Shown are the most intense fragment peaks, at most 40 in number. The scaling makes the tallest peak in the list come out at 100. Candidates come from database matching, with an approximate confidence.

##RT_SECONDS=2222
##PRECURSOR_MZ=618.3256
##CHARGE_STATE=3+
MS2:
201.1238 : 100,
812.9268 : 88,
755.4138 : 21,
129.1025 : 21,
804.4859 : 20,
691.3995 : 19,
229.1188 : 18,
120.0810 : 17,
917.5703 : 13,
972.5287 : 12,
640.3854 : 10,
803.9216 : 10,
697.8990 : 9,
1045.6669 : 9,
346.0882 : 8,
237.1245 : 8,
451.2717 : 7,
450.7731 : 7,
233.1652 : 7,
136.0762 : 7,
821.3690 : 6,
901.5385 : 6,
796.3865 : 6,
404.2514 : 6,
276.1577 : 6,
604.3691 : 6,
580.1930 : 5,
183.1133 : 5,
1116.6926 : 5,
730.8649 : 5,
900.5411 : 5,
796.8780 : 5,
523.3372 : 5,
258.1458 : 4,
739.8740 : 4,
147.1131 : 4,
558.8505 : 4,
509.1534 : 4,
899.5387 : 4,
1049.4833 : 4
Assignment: DLDDDYAKILSSLKEK
Confidence: almost certain, 99%
Not ruled out: none close
Molecular formula: C81H133N19O30; Mass error: +4.5 ppm; Intensity explained: 82%; Bond coverage: 13 of 15; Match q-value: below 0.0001; Protein: Cell division protein SepF (MMP1643, Q6LWR4); Measured neutral mass: 1851.955 Da; Order taken from the database: D1-L2, S12-L13
Marked peaks:
129.1025	y1-H2O
136.0762	Y immonium
147.1131	y1
201.1238	a2
229.1188	b2
258.1458	y2-H2O
276.1577	y2
346.0882	internal-DDD
404.2514	y3
450.7731	y8-NH3++
451.2717	y8-NH3++ isotope
509.1534	internal-DDDY
523.3372	y9++
558.8505	y10++
604.3691	y5
640.3854	y11++
691.3995	y6
697.8990	y12++
755.4138	y13++
803.9216	y14-H2O++
804.4859	y7
812.9268	y14++
900.5411	y8-NH3
917.5703	y8
1045.6669	y9
1049.4833	b9
1116.6926	y10

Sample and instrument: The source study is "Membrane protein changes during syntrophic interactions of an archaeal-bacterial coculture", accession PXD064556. The study's record names Nitratidesulfovibrio vulgaris str. Hildenborough and Methanococcus maripaludis S2. Conditions of this sample: treatment: monoculture; material: whole cells; medium: CCMA medium, anaerobic, 37 °C; time: stationary phase. Digestion protease: trypsin. Data were collected with HCD fragmentation on Orbitrap Exploris 480.